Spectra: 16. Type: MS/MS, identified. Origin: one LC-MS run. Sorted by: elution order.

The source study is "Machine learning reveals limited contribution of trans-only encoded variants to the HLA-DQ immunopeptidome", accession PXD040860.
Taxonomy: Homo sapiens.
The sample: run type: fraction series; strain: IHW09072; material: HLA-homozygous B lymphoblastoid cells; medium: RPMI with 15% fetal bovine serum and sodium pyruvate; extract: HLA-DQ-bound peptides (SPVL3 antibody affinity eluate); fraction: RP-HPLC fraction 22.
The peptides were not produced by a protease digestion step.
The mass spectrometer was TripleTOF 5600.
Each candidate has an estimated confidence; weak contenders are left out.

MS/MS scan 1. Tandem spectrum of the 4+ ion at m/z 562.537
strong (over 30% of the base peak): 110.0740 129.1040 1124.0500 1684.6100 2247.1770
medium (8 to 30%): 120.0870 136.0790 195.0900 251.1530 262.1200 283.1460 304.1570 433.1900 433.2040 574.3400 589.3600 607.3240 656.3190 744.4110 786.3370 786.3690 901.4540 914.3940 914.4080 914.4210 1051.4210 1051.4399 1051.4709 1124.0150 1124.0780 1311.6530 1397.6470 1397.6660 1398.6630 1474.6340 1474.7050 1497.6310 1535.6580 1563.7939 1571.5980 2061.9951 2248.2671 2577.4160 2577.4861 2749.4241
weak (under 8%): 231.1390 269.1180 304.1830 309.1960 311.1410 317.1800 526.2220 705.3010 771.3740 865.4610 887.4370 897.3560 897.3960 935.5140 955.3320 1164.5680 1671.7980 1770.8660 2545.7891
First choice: ALKNFAKYFLHQSHEERE, probable
Calculated mass: 2246.1232 Da
Backbone bonds with an ion: 7 of 17
Protein match: Ferritin heavy chain (FTH1, P02794)
Residues: 48-65
Organism: Homo sapiens
Interpreted peaks: y(2) 304.1570, y(3) 433.2040, y(6) 786.3370, y(7) 914.3940, y(8) 1051.4399, y(8)++ 526.2220, y(10)++ 656.3190, b(5) 574.3400, y(7)-NH3 897.3560, imm. H 110.0740

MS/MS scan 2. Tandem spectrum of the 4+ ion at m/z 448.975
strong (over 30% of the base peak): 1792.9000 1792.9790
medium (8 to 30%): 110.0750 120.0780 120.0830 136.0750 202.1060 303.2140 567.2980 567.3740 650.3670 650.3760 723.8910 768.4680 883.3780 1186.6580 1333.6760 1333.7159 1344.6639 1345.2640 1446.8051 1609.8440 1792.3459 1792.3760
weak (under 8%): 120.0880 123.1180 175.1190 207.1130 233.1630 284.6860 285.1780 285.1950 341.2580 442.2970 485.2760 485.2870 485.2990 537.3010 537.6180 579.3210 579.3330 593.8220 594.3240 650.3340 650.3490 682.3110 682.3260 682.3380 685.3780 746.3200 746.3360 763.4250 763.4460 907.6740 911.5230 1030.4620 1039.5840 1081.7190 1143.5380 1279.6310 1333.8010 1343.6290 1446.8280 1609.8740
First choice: DNRM[Oxidation]VNHFIAEFKR, probable
Calculated mass: 1791.8839 Da
Backbone bonds with an ion: 8 of 13
Protein match: Heat shock cognate 71 kDa protein (HSPA8, P11142)
Residues: 234-247
Organism: Homo sapiens
Interpreted peaks: y(1) 175.1190, y(2) 303.2140, y(4) 579.3210, y(5) 650.3670, y(6) 763.4460, b(6) 746.3200, b(7) 883.3780, b(8) 1030.4620, b(9) 1143.5380, b(11) 1343.6290, b(6)-CH4SO 682.3260, p 1792.9000, imm. F 120.0830

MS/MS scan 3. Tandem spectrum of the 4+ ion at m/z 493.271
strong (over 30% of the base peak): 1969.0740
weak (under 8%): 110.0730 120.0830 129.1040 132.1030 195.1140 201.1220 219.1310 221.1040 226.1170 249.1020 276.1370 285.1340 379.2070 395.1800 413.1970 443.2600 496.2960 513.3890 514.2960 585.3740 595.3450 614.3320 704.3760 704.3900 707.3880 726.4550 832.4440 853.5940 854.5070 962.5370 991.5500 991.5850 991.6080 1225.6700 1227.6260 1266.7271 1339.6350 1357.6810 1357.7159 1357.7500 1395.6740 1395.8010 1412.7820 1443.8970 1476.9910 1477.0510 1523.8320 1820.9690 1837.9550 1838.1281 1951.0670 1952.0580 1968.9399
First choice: ADKKAVIQHFQEKVESL, confident
Calculated mass: 1969.0633 Da
Backbone bonds with an ion: 12 of 16
Protein match: Amyloid-beta precursor protein (APP, P05067)
Residues: 426-442
Organism: Homo sapiens
Interpreted peaks: y(1) 132.1030, y(2) 219.1310, y(6) 704.3760, y(7) 832.4440, y(11) 1357.7159, y(15)+++ 595.3450, b(4) 443.2600, b(5) 514.2960, b(7) 726.4550, b(8) 854.5070, b(9) 991.5850, b(9)++ 496.2960, b(13) 1523.8320, y(2)-H2O 201.1220, b(16)-H2O 1820.9690, imm. H 110.0730, imm. F 120.0830

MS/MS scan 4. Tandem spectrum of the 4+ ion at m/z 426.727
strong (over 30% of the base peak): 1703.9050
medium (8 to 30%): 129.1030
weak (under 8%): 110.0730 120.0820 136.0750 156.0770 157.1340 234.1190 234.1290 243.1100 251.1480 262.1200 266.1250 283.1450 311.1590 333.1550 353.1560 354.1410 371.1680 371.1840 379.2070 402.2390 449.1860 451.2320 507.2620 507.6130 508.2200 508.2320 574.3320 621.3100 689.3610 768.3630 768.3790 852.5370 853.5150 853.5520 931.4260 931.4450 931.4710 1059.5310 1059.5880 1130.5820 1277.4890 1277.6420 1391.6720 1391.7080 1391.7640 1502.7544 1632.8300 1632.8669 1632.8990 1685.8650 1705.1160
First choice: ALKNFAKYFLHQSH, confident
Calculated mass: 1702.8944 Da
Backbone bonds with an ion: 13 of 13
Protein match: Ferritin heavy chain (FTH1, P02794)
Residues: 48-61
Organism: Homo sapiens
Interpreted peaks: y(1) 156.0770, y(2) 243.1100, y(3) 371.1680, y(4) 508.2320, y(5) 621.3100, y(5)++ 311.1590, y(6) 768.3790, y(7) 931.4450, y(8) 1059.5310, y(9) 1130.5820, y(10) 1277.6420, y(11) 1391.6720, y(12)+++ 507.2620, y(13) 1632.8669, b(5) 574.3320, y(3)-H2O 353.1560, y(3)-NH3 354.1410, y(12)-NH3 1502.7544, a(2) 157.1340, p 1703.9050, int(NFA) 333.1550, int(LHQ) 379.2070, imm. H 110.0730, imm. F 120.0820, imm. Y 136.0750

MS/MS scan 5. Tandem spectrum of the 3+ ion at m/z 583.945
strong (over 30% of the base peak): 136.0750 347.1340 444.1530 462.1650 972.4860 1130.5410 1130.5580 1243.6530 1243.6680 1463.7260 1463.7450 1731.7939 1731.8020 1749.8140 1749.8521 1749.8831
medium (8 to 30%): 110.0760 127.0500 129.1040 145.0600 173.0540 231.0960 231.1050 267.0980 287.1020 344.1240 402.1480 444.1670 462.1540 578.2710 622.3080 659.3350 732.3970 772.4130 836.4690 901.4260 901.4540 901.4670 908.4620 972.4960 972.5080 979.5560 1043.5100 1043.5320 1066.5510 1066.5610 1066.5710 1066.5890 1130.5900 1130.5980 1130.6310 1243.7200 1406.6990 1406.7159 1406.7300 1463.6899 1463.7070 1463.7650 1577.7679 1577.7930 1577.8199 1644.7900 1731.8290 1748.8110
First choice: DGNGYISAAELRHVM[Oxidation]T, confident
Calculated mass: 1748.8152 Da
Backbone bonds with an ion: 11 of 15
Protein match: Calmodulin-1 (CALM1, P0DP23)
Residues: 96-111
Organism: Homo sapiens
Interpreted peaks: y(2) 267.0980, y(5) 659.3350, y(6) 772.4130, y(7) 901.4540, y(8) 972.4960, y(9) 1043.5320, y(10) 1130.5580, y(11) 1243.6530, y(12) 1406.7159, y(13) 1463.7260, y(14) 1577.7679, b(2) 173.0540, b(3) 287.1020, b(4) 344.1240, y(10)-CH4SO 1066.5610, a(2) 145.0600, p-NH3+++ 578.2710, p 1749.8140, imm. Y 136.0750

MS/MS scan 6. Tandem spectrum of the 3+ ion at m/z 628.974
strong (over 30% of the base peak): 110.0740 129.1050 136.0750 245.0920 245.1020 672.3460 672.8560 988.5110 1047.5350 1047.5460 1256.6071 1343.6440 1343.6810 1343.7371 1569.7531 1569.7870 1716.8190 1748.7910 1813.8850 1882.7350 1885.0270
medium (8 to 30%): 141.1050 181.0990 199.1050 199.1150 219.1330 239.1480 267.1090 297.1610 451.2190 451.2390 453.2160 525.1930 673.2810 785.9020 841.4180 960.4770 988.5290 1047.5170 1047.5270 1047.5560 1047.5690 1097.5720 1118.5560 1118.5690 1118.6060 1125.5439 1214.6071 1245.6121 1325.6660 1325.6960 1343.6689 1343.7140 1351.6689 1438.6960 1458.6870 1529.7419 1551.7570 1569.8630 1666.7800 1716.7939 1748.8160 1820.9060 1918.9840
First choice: APM[Oxidation]PEPQAPGRYFAHSI, confident
Calculated mass: 1883.8989 Da
Backbone bonds with an ion: 9 of 16
Interpreted peaks: y(2) 219.1330, y(9) 1047.5350, y(10) 1118.5690, y(12) 1343.6810, y(12)++ 672.3460, y(14) 1569.7870, y(15) 1716.8190, y(16) 1813.8850, b(13) 1458.6870, b(14) 1529.7419, b(15) 1666.7800, y(12)-H2O 1325.6660, y(14)-H2O 1551.7570, a(2) 141.1050, imm. H 110.0740, imm. Y 136.0750

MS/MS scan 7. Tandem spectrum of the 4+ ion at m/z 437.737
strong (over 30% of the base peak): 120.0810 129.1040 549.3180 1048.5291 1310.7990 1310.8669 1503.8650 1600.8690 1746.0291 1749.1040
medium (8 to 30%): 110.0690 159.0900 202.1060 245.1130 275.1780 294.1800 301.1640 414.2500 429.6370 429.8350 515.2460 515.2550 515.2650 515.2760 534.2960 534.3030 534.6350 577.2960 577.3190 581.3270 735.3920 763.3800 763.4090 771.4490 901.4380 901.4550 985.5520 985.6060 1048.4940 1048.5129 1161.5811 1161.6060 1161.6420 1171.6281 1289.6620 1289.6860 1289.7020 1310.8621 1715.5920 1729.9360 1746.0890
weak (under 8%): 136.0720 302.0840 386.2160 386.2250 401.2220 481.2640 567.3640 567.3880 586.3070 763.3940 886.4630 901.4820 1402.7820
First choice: FPTIKIFGSNKNRPE, confident
Calculated mass: 1746.9417 Da
Backbone bonds with an ion: 10 of 14
Protein match: Protein disulfide-isomerase A6 (PDIA6, Q15084)
Residues: 98-112
Organism: Homo sapiens
Interpreted peaks: y(2) 245.1130, y(3) 401.2220, y(4) 515.2550, y(8) 901.4550, y(9) 1048.5129, y(10) 1161.6060, y(11) 1289.7020, y(12) 1402.7820, y(14)+++ 534.2960, b(5)++ 294.1800, b(13) 1503.8650, b(14) 1600.8690, b(14)+++ 534.3030, imm. F 120.0810, b(14)+++ M+1 534.6350

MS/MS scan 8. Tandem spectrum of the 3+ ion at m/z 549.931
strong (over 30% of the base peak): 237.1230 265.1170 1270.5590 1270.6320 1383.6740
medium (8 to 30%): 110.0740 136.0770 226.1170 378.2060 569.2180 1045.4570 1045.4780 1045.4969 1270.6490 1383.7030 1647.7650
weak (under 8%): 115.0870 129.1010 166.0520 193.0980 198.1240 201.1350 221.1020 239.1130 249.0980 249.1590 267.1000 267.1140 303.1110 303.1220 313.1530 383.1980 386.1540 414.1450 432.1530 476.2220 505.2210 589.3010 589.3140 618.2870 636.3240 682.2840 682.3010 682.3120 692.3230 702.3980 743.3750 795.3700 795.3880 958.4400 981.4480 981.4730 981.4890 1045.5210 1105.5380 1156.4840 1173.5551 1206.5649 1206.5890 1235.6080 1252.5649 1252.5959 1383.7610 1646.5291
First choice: TYLPQSYLIHEHM[Oxidation], confident
Calculated mass: 1646.7763 Da
Backbone bonds with an ion: 11 of 12
Protein match: Integral membrane protein 2B (ITM2B, Q9Y287)
Residues: 191-203
Organism: Homo sapiens
Interpreted peaks: y(1) 166.0520, y(2) 303.1110, y(3) 432.1530, y(4) 569.2180, y(5) 682.3010, y(6) 795.3880, y(7) 958.4400, y(8) 1045.4780, y(9) 1173.5551, y(11) 1383.6740, b(2) 265.1170, b(3) 378.2060, y(2)-CH4SO 239.1130, y(3)-H2O 414.1450, y(8)-CH4SO 981.4730, y(10)-CH4SO 1206.5890, y(10)-H2O 1252.5649, a(2) 237.1230, int(PQ-CO) 198.1240, int(PQ) 226.1170, int(PQS) 313.1530, int(PQSYL) 589.3010, imm. H 110.0740, imm. Y 136.0770

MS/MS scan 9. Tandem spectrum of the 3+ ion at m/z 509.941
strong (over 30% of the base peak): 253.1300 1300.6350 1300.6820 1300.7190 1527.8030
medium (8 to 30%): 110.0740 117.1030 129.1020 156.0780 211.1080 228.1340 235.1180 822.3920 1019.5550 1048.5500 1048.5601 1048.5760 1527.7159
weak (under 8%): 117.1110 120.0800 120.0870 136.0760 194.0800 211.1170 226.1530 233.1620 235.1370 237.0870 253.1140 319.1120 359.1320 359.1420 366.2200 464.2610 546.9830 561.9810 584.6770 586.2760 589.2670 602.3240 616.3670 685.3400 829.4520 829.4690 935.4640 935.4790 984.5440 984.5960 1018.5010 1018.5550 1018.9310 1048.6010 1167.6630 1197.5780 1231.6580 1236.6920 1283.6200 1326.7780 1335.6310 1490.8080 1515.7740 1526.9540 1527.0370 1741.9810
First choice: VQPNM[Oxidation]LNVHLLPH, confident
Calculated mass: 1526.8028 Da
Backbone bonds with an ion: 8 of 12
Protein match: Lysosomal alpha-mannosidase (MAN2B1, O00754)
Residues: 58-70
Organism: Homo sapiens
Interpreted peaks: y(1) 156.0780, y(2) 253.1300, y(3) 366.2200, y(5) 616.3670, y(7) 829.4690, y(10)++ 602.3240, y(11) 1300.6820, b(2) 228.1340, b(5) 586.2760, y(11)-CH4SO 1236.6920, b(2)-NH3 211.1080, int(PNM[Oxidation]) 359.1420, int(PNM[Oxidation]LNV) 685.3400, imm. H 110.0740

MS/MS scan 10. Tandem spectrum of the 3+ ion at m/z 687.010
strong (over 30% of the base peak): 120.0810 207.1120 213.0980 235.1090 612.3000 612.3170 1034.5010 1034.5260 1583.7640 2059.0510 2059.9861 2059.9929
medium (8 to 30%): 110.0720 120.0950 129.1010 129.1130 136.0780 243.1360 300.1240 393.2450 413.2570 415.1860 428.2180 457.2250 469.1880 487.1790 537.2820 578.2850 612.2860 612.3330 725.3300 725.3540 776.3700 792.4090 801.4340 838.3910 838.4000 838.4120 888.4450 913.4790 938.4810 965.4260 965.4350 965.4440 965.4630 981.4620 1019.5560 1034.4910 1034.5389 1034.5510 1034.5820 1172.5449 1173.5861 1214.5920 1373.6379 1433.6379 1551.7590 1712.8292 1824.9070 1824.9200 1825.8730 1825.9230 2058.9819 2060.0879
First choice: SFLEYRTFQFQPSKSHG, probable
Calculated mass: 2057.9959 Da
Backbone bonds with an ion: 4 of 16
Protein match: Scavenger receptor class B member 1 (SCARB1, Q8WTV0)
Residues: 112-128
Organism: Homo sapiens
Interpreted peaks: y(2) 213.0980, y(4) 428.2180, y(6) 612.3170, y(15) 1824.9070, b(2) 235.1090, b(9)-NH3++ 578.2850, a(2) 207.1120, int(PSKSH) 537.2820, imm. H 110.0720, imm. F 120.0810, imm. R 129.1130, imm. Y 136.0780, y(15) M+1 1825.9230

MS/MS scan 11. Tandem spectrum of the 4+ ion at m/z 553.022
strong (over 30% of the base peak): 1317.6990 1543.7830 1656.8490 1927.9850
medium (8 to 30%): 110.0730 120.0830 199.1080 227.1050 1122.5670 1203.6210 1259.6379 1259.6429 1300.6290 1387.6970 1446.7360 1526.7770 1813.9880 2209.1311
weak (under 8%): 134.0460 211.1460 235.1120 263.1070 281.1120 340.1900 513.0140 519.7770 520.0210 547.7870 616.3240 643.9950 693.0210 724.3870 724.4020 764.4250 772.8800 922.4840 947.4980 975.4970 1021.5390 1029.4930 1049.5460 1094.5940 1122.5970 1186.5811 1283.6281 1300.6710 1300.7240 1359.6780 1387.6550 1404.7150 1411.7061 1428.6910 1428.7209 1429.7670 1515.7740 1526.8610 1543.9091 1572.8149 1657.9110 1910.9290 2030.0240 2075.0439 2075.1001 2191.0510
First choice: DERRALSFFHQKGLQDFD, probable
Calculated mass: 2208.0712 Da
Backbone bonds with an ion: 8 of 17
Protein match: Semaphorin-4A (SEMA4A, Q9H3S1)
Residues: 48-65
Organism: Homo sapiens
Interpreted peaks: y(1) 134.0460, y(2) 281.1120, b(8) 975.4970, b(9) 1122.5670, b(10) 1259.6379, b(11) 1387.6970, b(12) 1515.7740, b(13) 1572.8149, y(2)-H2O 263.1070, b(6)-NH3 724.3870, b(16)-H2O 1910.9290, imm. H 110.0730, imm. F 120.0830

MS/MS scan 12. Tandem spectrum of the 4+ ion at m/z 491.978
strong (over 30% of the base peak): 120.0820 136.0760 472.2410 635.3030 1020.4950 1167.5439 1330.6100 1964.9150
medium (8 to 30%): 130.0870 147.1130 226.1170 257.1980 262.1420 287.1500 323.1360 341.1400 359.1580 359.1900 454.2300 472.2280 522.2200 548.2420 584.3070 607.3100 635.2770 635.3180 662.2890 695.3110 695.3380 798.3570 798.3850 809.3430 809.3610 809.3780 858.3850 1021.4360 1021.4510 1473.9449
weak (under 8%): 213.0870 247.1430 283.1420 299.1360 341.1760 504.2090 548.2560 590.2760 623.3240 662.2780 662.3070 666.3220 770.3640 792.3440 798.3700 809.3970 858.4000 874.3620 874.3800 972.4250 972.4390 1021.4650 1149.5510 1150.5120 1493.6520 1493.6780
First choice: DDKIYYFFREDNPDK, confident
Calculated mass: 1963.8952 Da
Backbone bonds with an ion: 7 of 14
Protein match: Semaphorin-7A (SEMA7A, O75326)
Residues: 237-251
Organism: Homo sapiens
Interpreted peaks: y(1) 147.1130, y(2) 262.1420, y(3) 359.1900, y(9) 1167.5439, y(10) 1330.6100, y(11) 1493.6780, b(3) 359.1580, b(4) 472.2410, b(5) 635.3030, b(6) 798.3700, y(1)-NH3 130.0870, y(9)-H2O 1149.5510, y(9)-NH3 1150.5120, b(4)-H2O 454.2300, a(5) 607.3100, p 1964.9150, int(PD) 213.0870, imm. F 120.0820, imm. Y 136.0760

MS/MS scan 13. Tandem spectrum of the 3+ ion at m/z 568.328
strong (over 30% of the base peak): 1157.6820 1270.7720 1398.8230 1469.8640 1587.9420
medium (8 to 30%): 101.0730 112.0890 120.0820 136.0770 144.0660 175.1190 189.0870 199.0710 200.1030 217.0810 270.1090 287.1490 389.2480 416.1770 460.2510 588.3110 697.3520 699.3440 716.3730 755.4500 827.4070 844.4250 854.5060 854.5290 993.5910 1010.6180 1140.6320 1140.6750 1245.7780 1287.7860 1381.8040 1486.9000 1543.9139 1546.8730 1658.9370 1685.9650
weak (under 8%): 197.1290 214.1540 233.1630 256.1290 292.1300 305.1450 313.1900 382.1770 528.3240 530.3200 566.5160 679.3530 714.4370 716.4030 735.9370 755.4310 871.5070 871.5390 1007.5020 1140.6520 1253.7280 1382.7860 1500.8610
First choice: DTAQIFRVNLRTLR, probable
Calculated mass: 1701.9638 Da
Backbone bonds with an ion: 6 of 13
Protein match: HLA class I histocompatibility antigen, alpha chain E (HLA-E, P13747)
Residues: 90-103
Organism: Homo sapiens
Interpreted peaks: y(1) 175.1190, y(3) 389.2480, y(7) 871.5390, y(10) 1287.7860, y(12) 1486.9000, y(13) 1587.9420, b(2) 217.0810, b(4) 416.1770, y(4)-NH3 528.3240, y(6)-NH3 755.4500, y(7)-NH3 854.5290, y(8)-NH3 1010.6180, y(9)-NH3 1157.6820, y(10)-NH3 1270.7720, y(11)-NH3 1398.8230, y(12)-NH3 1469.8640, b(2)-H2O 199.0710, b(3)-H2O 270.1090, b(10)-H2O 1140.6320, a(2) 189.0870, int(AQ) 200.1030, int(AQIF) 460.2510, imm. F 120.0820

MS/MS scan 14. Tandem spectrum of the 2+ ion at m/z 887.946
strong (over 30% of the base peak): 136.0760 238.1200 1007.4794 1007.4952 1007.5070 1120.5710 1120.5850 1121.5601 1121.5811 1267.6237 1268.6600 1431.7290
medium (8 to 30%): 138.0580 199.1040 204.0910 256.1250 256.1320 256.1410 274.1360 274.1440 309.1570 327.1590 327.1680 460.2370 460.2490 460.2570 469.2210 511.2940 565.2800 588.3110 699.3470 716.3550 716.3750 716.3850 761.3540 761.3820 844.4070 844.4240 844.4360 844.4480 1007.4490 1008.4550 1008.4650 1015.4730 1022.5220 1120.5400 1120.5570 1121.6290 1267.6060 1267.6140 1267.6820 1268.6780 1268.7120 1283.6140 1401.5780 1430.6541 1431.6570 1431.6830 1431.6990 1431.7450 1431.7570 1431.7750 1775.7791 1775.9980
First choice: ATTAYFLYQQQGRLD, confident
Calculated mass: 1773.8686 Da
Backbone bonds with an ion: 8 of 14
Protein match: HLA class II histocompatibility antigen gamma chain (CD74, P04233)
Residues: 65-79
Organism: Homo sapiens
Interpreted peaks: y(4) 460.2490, y(5) 588.3110, y(6) 716.3750, y(7) 844.4240, y(8) 1007.4952, y(9) 1120.5710, y(10) 1267.6237, b(3) 274.1360, y(6)-NH3 699.3470, b(3)-H2O 256.1320, b(4)-H2O 327.1680, imm. Y 136.0760, y(9) M+1 1121.5811

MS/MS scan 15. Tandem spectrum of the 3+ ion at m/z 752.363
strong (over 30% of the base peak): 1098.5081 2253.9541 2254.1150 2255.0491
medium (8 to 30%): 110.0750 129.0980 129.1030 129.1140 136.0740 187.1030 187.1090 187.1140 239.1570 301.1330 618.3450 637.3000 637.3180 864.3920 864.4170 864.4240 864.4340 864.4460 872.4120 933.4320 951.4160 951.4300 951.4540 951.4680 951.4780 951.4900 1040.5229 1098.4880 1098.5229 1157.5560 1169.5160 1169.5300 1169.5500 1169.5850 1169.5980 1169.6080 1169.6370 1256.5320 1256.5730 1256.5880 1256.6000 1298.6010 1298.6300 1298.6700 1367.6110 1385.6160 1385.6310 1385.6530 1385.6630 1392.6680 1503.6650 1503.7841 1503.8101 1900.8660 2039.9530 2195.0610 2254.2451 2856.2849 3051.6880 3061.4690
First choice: DVKNLYHSEAFSINFRDAE, probable
Calculated mass: 2254.0655 Da
Backbone bonds with an ion: 7 of 18
Protein match: Alpha-1-antiproteinase (SERPINA1, P34955)
Residues: 155-173
Organism: Bos taurus
Interpreted peaks: y(5) 637.3000, y(7) 864.4240, y(8) 951.4540, y(9) 1098.5229, y(10) 1169.5500, y(11) 1298.6010, y(12) 1385.6310, b(10) 1157.5560, y(8)-H2O 933.4320, y(12)-H2O 1367.6110, a(2) 187.1090, imm. R 129.1140, imm. Y 136.0740

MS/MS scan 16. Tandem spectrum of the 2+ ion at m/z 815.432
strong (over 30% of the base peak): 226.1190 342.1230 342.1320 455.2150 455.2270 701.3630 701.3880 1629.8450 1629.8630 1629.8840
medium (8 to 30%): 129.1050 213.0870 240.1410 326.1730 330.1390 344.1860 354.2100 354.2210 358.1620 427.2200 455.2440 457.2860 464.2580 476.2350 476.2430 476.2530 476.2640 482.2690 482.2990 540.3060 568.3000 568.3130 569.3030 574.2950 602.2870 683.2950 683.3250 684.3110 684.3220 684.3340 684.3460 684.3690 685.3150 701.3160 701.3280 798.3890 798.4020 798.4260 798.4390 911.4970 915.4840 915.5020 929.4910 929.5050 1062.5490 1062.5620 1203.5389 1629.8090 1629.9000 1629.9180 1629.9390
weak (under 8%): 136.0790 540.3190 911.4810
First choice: IPDEIFTIPQKQSN, probable
Calculated mass: 1628.8410 Da
Backbone bonds with an ion: 6 of 13
Protein match: Macrophage-expressed gene 1 protein (MPEG1, Q2M385)
Residues: 80-93
Organism: Homo sapiens
Interpreted peaks: y(4) 476.2430, y(6) 701.3630, y(8) 915.4840, y(9) 1062.5620, b(3) 326.1730, b(4) 455.2150, b(5) 568.3000, b(8) 929.4910, y(3)-H2O 330.1390, y(6)-NH3 684.3340, b(7)-H2O 798.4020, b(8)-H2O 911.4810, a(4) 427.2200, a(5) 540.3060, p 1629.8450, int(PDE) 342.1320, int(DEI) 358.1620, int(PQKQS) 569.3030, int(PDEIF) 602.2870